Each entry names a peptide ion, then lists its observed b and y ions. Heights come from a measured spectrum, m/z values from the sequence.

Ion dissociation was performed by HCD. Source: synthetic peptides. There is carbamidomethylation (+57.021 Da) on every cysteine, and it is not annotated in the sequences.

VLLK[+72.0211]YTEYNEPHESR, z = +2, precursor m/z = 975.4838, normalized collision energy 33
175.119,13 y1
213.160,52 b2
262.151,23 y2
326.244,11 b3
391.194,8 y3
526.360,12 b4
528.253,9 y4
625.305,71 y5
754.348,10 y6
868.391,30 y7
869.408,8 y13 2+
1031.454,41 y8
1160.497,35 y9
1261.544,83 y10
1424.608,100 y11
1624.724,19 y12
1737.808,9 y13

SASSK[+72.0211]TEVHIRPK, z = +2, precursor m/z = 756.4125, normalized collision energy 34
147.113,14 y1
159.076,37 b2
244.166,23 y2
246.108,11 b3
400.267,62 y3
513.351,40 y4
590.346,10 y9 2+
633.862,40 y10 2+
634.833,9 b11 2+
650.410,82 y5
677.378,48 y11 2+
749.478,49 y6
763.347,10 b7
878.521,48 y7
979.568,100 y8
999.474,20 b9
1112.558,16 b10
1179.684,33 y9
1266.716,22 y10
1268.659,14 b11
1353.749,18 y11

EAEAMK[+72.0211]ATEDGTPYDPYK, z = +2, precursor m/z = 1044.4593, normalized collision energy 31
147.113,29 y1
201.087,47 b2
310.176,10 y2
330.130,37 b3
401.167,34 b4
407.229,100 y3
522.256,26 y4
532.207,32 b5
603.253,2 b11 2+
643.283,4 y11 2+
685.319,2 y5
732.323,23 b6
778.859,2 y13 2+
782.372,91 y6
803.360,12 b7
844.380,2 y14 2+
883.420,9 y7
904.408,1 b8
940.441,34 y8
1055.468,26 y9
1148.478,2 b10
1184.511,25 y10
1285.558,65 y11
1306.547,2 b12
1356.595,76 y12
1556.712,18 y13
1687.752,8 y14

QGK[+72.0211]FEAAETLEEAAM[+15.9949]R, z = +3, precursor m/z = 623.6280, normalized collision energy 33
175.119,30 y1
232.618,3 y4 2+
322.154,9 y2
331.661,4 b5 2+
386.203,16 b3
393.191,24 y3
402.698,7 b7 2+
464.229,40 y4
533.272,6 b4
593.271,53 y5
662.314,11 b5
722.314,100 y6
733.352,26 b6
804.389,22 b7
835.398,22 y7
933.431,17 b8
936.445,15 y8
1034.479,9 b9
1136.525,4 y10

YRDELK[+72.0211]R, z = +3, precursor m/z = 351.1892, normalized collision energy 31
160.589,1 b2 2+
175.119,46 y1
188.121,4 y2 2+
218.103,4 b3 2+
244.663,7 y3 2+
282.624,6 b4 2+
320.172,8 b2
366.698,1 y5 2+
375.235,100 y2
435.199,19 b3
439.224,1 b6 2+
444.749,22 y6 2+
488.319,19 y3
564.241,44 b4
617.362,1 y4
677.325,3 b5
732.389,1 y5

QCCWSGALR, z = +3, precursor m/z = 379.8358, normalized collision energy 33
175.119,86 y1
208.634,2 y4 2+
288.203,32 y2
359.240,2 y3
416.262,100 y4
503.294,1 y5

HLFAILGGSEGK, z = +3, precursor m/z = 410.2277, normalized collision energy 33
147.113,15 y1
204.134,53 y2
251.150,71 b2
333.177,6 y3
398.219,36 b3
420.209,9 y4
469.256,88 b4
477.230,17 y5
534.252,100 y6
582.340,35 b5
647.336,11 y7